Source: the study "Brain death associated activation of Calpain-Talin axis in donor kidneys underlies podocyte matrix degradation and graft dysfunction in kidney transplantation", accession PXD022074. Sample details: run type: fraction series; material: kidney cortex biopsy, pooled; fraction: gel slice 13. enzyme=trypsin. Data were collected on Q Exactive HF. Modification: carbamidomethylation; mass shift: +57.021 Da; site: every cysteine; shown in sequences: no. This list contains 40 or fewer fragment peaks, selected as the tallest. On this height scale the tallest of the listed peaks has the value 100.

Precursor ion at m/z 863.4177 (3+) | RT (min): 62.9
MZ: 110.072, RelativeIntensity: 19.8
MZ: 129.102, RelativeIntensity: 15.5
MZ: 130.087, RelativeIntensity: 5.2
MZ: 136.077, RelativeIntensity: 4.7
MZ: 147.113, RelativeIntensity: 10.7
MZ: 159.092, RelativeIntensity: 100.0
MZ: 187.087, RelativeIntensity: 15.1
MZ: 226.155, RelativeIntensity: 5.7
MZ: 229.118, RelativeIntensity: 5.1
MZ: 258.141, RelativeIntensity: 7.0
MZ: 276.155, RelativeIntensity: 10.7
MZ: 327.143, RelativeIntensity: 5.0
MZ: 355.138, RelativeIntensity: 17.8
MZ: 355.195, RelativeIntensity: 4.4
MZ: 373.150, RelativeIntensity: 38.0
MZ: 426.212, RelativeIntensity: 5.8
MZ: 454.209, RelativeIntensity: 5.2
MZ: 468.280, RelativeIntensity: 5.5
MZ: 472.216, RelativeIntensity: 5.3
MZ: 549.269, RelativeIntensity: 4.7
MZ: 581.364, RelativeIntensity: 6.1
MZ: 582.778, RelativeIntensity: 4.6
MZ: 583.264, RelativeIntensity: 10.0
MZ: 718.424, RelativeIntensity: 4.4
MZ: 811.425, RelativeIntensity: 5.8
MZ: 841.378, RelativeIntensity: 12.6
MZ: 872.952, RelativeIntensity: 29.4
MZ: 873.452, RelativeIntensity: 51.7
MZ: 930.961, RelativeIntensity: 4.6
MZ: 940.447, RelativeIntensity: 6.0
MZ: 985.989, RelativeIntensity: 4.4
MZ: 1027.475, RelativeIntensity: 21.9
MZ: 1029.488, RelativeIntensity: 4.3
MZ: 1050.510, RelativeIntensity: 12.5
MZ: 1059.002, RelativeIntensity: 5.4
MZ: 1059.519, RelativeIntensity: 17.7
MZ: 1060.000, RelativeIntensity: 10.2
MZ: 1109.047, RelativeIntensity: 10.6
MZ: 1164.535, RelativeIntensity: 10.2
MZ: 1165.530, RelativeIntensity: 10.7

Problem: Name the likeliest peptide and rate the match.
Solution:
  EGWVEQDPKEILHSVYECIEK 99%

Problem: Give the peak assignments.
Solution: 110.07 (immonium H), 129.10 (y1-H2O), 130.09 (y1-NH3), 136.08 (immonium Y), 147.11 (y1), 159.09 (immonium W), 226.16 (int(PK)), 229.12 (int(VE)), 258.14 (y2-H2O), 276.16 (y2), 355.14 (b3-H2O), 355.20 (int(PKE)), 373.15 (b3), 454.21 (b4-H2O), 468.28 (int(PKEI)), 472.22 (b4), 549.27 (y4), 581.36 (int(PKEIL)), 582.78 (y9^2+), 718.42 (int(PKEILH)), 841.38 (y6), 872.95 (y14^2+), 873.45 (y14^2+ M+1), 940.45 (y7), 985.99 (y16-NH3^2+), 1027.48 (y8), 1050.51 (y17-NH3^2+), 1059.00 (y17^2+), 1164.54 (y9), 1165.53 (y9 M+1)

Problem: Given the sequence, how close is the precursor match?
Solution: Referenced to the computed m/z of 863.4161, the error is +1.9 ppm.

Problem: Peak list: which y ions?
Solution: y1, y2, y4, y6, y7, y8, y9, y14 and y17.